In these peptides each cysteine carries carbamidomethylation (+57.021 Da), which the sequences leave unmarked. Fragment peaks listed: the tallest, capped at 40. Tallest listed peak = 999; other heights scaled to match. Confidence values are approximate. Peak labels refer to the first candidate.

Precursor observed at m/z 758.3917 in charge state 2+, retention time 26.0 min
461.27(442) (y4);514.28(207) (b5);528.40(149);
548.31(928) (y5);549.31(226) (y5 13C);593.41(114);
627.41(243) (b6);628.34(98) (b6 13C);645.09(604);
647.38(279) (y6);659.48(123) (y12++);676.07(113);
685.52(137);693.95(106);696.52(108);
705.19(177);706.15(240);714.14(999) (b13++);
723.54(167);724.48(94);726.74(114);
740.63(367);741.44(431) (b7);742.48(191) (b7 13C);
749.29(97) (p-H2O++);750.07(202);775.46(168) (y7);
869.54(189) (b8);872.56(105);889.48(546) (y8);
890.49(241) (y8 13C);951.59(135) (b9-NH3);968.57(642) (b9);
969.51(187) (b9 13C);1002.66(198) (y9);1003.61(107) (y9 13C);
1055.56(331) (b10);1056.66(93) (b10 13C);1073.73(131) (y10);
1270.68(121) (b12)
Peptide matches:
  VVDEAINQVSSQRA (prob. 0.99)
Modified residues: none
Matched intensity: 72%
Protein: Flagellin (hag, P02968)
Species: Bacillus subtilis
Termini: one end was not made by the enzyme
Residues whose order the peaks leave open: D3-E4, S11-Q12

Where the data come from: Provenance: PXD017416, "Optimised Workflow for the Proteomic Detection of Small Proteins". The sample under study is from Bacillus subtilis subsp. subtilis str. 168. Proteins were cut into peptides with trypsin. Peptides were fragmented with CID. Low-resolution MS/MS; allow 0.5 m/z on fragment masses.